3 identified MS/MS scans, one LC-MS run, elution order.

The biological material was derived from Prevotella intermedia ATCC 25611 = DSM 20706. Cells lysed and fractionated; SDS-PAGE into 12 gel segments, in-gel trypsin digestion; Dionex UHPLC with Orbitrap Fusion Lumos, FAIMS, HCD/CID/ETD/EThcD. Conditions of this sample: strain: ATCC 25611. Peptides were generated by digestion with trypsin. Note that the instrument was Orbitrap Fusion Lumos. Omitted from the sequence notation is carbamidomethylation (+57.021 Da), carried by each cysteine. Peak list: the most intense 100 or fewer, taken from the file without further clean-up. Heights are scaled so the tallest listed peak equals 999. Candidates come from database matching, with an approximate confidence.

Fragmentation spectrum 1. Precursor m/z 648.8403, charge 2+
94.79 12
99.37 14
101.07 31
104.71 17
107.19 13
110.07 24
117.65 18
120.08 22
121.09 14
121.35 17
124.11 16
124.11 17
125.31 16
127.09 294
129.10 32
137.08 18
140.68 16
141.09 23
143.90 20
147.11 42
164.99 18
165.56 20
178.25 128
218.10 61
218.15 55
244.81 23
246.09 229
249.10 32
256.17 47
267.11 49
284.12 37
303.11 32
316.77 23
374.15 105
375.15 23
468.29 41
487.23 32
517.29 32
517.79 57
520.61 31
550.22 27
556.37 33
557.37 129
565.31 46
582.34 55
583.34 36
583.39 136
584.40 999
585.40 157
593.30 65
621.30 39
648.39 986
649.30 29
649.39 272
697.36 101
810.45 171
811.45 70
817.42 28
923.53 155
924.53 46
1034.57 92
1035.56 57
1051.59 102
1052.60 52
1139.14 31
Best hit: [Carbamyl]-AMQIIDNHLAK
Conf.: 0.85
Other possibilities: none close
Precursor mass error: +0.3 ppm
Assignments:
* 101.07 = imm(Q)
* 110.07 = imm(H)
* 129.10 = y1-H2O
* 147.11 = y1
* 218.10 = a2
* 218.15 = y2
* 246.09 = b2
* 374.15 = b3
* 375.15 = b3 M+1
* 468.29 = y4
* 487.23 = b4
* 517.29 = y9-H2O^2+
* 517.79 = y9-NH3^2+
* 565.31 = y5-NH3
* 582.34 = y5
* 583.34 = y5 M+1
* 697.36 = y6
* 810.45 = y7
* 811.45 = y7 M+1
* 923.53 = y8
* 924.53 = y8 M+1
* 1034.57 = y9-NH3
* 1035.56 = y9-NH3 M+1
* 1051.59 = y9
* 1052.60 = y9 M+1

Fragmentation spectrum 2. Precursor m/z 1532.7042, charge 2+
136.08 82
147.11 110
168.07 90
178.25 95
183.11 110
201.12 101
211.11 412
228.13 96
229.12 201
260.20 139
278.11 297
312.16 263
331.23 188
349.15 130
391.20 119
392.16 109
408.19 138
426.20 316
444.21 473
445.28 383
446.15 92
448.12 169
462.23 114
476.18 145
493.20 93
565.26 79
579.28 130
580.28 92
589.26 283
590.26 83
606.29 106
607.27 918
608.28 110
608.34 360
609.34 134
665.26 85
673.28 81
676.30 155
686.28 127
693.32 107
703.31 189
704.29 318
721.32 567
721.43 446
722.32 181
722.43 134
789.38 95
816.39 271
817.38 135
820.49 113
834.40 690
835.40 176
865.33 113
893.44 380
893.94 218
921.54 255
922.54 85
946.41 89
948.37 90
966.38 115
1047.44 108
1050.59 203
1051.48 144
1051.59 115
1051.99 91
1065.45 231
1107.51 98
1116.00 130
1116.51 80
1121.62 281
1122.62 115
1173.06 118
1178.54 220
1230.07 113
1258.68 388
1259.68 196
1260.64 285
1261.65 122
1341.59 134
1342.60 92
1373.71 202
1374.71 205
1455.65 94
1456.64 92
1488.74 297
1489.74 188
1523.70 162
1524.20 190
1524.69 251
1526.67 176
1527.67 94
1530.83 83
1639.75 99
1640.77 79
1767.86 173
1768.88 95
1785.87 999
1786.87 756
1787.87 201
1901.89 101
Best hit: [Acetyl]-VSTNYNIESNDPAEDDHAETVLYNALK
Conf.: 0.90
Other possibilities: none close
Precursor mass error: -0.2 ppm
Assignments:
* 136.08 = imm(Y)
* 147.11 = y1
* 201.12 = a2
* 211.11 = b2-H2O
* 228.13 = internal-NI
* 229.12 = b2
* 260.20 = y2
* 278.11 = internal-NY
* 312.16 = b3-H2O
* 331.23 = y3
* 349.15 = internal-YNA
* 391.20 = internal-YNI
* 392.16 = internal-NYN
* 426.20 = b4-H2O
* 444.21 = b4
* 445.28 = y4
* 446.15 = internal-ESND
* 462.23 = internal-LYNA
* 493.20 = internal-TNYN
* 579.28 = a5
* 580.28 = a5 M+1
* 589.26 = b5-H2O
* 607.27 = b5
* 608.28 = b5 M+1
* 608.34 = y5
* 609.34 = y5 M+1
* 665.26 = internal-PAEDDH
* 693.32 = a6
* 703.31 = b6-H2O
* 704.29 = b6-NH3
* 721.32 = b6
* 721.43 = y6
* 722.32 = b6 M+1
* 722.43 = y6 M+1
* 816.39 = b7-H2O
* 820.49 = y7
* 834.40 = b7
* 835.40 = b7 M+1
* 893.44 = y16^2+
* 893.94 = y16^2+ M+1
* 921.54 = y8
* 922.54 = y8 M+1
* 946.41 = b8-NH3
* 1050.59 = y9
* 1051.48 = y19^2+
* 1051.59 = y9 M+1
* 1051.99 = y19^2+ M+1
* 1116.00 = y20^2+
* 1116.51 = y20^2+ M+1
* 1121.62 = y10
* 1122.62 = y10 M+1
* 1258.68 = y11
* 1259.68 = y11 M+1
* 1373.71 = y12
* 1374.71 = y12 M+1
* 1488.74 = y13
* 1489.74 = y13 M+1
* 1523.70 = parent-H2O^2+
* 1524.20 = parent-H2O^2+ M+1
* 1767.86 = y16-H2O
* 1785.87 = y16
* 1786.87 = y16 M+1
* 1787.87 = y16 M+2

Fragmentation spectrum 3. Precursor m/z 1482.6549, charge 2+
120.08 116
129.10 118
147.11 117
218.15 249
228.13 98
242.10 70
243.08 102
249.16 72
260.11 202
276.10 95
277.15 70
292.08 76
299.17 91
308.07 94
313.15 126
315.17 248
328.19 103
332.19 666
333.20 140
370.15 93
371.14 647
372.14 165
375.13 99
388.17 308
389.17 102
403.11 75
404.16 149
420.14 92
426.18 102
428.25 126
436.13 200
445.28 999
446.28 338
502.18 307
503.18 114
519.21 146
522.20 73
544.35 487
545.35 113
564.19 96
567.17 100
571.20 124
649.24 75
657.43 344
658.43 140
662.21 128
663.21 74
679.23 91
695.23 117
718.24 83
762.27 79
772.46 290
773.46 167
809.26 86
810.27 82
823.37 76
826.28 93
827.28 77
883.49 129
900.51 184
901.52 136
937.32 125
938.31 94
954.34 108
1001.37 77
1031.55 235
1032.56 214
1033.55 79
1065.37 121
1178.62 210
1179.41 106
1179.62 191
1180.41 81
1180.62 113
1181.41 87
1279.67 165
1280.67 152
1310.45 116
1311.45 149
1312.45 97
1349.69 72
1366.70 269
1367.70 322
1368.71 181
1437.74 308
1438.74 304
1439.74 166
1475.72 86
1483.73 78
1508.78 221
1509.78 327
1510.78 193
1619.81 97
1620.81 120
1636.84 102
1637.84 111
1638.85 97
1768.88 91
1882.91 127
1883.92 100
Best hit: QMQMCM[Oxidation]QQNMQAASTFMQDLVLNAK via the M+1 peak
Conf.: 0.98
Other possibilities: none close
Assignments:
* 120.08 = imm(F)
* 129.10 = y1-H2O
* 147.11 = y1
* 218.15 = y2
* 228.13 = internal-LN
* 242.10 = b2-H2O
* 243.08 = b2-NH3
* 260.11 = b2
* 276.10 = internal-M[Oxidation]Q
* 292.08 = internal-MC
* 299.17 = internal-LNA
* 308.07 = internal-CM[Oxidation]
* 315.17 = y3-NH3
* 328.19 = internal-DLV
* 332.19 = y3
* 333.20 = y3 M+1
* 370.15 = b3-H2O
* 371.14 = b3-NH3
* 372.14 = b3-NH3 M+1
* 375.13 = internal-MQD
* 388.17 = b3
* 389.17 = b3 M+1
* 404.16 = internal-M[Oxidation]QQ
* 420.14 = internal-QMC
* 428.25 = y4-NH3
* 436.13 = internal-CM[Oxidation]Q
* 445.28 = y4
* 446.28 = y4 M+1
* 502.18 = b4-NH3
* 503.18 = b4-NH3 M+1
* 519.21 = b4
* 522.20 = internal-FMQD
* 544.35 = y5
* 545.35 = y5 M+1
* 564.19 = internal-CM[Oxidation]QQ
* 567.17 = internal-QMCM[Oxidation]
* 657.43 = y6
* 658.43 = y6 M+1
* 662.21 = b5-NH3
* 663.21 = b5-NH3 M+1
* 679.23 = b5
* 762.27 = b6-CH4SO
* 772.46 = y7
* 773.46 = y7 M+1
* 826.28 = b6
* 827.28 = b6 M+1
* 883.49 = y8-NH3
* 900.51 = y8
* 901.52 = y8 M+1
* 954.34 = b7
* 1031.55 = y9
* 1032.56 = y9 M+1
* 1033.55 = y9 M+2
* 1065.37 = b8-NH3
* 1178.62 = y10
* 1179.41 = b9-NH3
* 1179.62 = y10 M+1
* 1180.41 = b9-NH3 M+1
* 1180.62 = y10 M+2
* 1181.41 = b9-NH3 M+2
* 1279.67 = y11
* 1280.67 = y11 M+1
* 1310.45 = b10-NH3
* 1311.45 = b10-NH3 M+1
* 1312.45 = b10-NH3 M+2
* 1349.69 = y12-NH3
* 1366.70 = y12
* 1367.70 = y12 M+1
* 1368.71 = y12 M+2
* 1437.74 = y13
* 1438.74 = y13 M+1
* 1439.74 = y13 M+2
* 1508.78 = y14
* 1509.78 = y14 M+1
* 1510.78 = y14 M+2
* 1619.81 = y15-NH3
* 1620.81 = y15-NH3 M+1
* 1636.84 = y15
* 1637.84 = y15 M+1
* 1638.85 = y15 M+2